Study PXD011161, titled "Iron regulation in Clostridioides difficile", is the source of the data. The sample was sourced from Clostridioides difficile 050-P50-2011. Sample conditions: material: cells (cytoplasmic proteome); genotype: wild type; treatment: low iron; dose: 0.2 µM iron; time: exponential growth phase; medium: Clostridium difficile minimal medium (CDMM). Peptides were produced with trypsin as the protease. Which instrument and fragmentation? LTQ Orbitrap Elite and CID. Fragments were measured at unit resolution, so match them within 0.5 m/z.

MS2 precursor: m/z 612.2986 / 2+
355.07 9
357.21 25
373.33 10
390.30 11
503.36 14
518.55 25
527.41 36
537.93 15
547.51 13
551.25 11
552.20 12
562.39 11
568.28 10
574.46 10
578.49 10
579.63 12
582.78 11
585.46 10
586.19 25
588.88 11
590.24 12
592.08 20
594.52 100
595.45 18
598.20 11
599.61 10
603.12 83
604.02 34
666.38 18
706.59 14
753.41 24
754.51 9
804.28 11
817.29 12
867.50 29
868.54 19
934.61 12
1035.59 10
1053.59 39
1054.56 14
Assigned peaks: [(390.30, "y3"), (503.36, "y4"), (666.38, "y5"), (753.41, "y6"), (867.50, "y7"), (1053.59, "y9"), (527.41, "y9^2+"), (357.21, "b4"), (1035.59, "y9-H2O"), (603.12, "precursor-H2O^2+"), (754.51, "y6 iso1"), (868.54, "y7 iso1"), (1054.56, "y9 iso1")]
Sequence: GLGENSYIQDK (0.99)
Molecular formula: C52H82N14O20
Theoretical neutral mass: 1222.5830 Da
Precursor error: -0.3 ppm
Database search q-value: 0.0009
Protein: Sirohydrochlorin cobaltochelatase (cbiK, A0AAX3H2L1)
Position in protein: 237-247
Neutral mass: 1222.583 Da
Residues the ladder does not order: G1-L2, G3-E4, Q9-K11